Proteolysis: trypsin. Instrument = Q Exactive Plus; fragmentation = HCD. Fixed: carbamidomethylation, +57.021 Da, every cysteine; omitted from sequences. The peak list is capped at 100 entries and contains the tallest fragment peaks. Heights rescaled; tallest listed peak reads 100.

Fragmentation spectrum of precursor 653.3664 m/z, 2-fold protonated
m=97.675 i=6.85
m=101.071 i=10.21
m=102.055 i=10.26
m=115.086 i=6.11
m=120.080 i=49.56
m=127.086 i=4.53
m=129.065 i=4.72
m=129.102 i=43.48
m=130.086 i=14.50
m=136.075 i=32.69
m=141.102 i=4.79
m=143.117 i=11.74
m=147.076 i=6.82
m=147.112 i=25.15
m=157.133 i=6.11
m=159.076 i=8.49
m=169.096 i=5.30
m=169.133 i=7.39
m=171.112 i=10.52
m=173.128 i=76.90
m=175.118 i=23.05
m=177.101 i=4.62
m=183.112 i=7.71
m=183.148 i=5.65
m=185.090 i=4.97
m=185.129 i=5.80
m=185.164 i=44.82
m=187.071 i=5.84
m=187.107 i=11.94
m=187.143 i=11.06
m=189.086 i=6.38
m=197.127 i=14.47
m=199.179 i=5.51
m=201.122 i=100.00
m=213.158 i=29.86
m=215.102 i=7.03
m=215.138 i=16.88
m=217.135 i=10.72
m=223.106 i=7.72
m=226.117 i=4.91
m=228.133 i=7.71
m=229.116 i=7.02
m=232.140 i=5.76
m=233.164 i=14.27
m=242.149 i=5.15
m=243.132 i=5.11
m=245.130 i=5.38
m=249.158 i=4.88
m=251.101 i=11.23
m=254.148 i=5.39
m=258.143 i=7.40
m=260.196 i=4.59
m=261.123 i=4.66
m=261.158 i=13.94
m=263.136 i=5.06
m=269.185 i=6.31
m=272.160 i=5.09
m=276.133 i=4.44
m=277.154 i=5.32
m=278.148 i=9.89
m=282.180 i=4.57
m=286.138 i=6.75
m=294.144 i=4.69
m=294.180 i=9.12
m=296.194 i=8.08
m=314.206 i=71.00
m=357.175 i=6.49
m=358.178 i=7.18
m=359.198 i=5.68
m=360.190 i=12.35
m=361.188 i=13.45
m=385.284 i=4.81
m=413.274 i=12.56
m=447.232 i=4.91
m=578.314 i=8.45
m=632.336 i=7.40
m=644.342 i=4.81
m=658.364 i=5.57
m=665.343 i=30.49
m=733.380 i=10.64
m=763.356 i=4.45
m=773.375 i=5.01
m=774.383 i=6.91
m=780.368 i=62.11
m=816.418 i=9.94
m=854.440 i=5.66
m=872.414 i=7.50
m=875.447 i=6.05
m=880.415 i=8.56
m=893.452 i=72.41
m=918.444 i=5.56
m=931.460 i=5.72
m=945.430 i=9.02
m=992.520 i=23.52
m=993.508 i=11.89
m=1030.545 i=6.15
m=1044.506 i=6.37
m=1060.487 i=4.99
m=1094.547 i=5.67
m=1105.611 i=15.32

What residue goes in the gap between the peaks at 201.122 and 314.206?
Observed difference: 113.084. Matching residue: leucine or isoleucine (L/I). Residue mass: 113.084.

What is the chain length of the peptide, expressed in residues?
13 amino acid residues.

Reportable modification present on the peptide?
Yes, the peptide has deamidation on N6.

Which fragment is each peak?
129.102 (y_1-H2O); 130.086 (y_1-NH3); 147.112 (y_1); 173.128 (a_2); 183.112 (b_2-H2O); 185.164 (internal-VL-CO); 201.122 (b_2); 213.158 (internal-VL); 229.116 (internal-IN[Deamidated]); 260.196 (y_2); 296.194 (b_3-H2O); 314.206 (b_3); 413.274 (b_4); 447.232 (y_9(2+)); 578.314 (y_6); 665.343 (y_7); 780.368 (y_8); 875.447 (y_9-H2O); 893.452 (y_9); 992.520 (y_10); 1105.611 (y_11)

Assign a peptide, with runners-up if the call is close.
1. TVLVIN[Deamidated]SGSSSIK (0.99)

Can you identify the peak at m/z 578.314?
Assignment for m/z 578.314: y_6, i.e. the last 6 residues (GSSSIK), charge 1+.

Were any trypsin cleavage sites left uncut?
No.

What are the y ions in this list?
y1, y2, y6, y7, y8, y9, y10 and y11.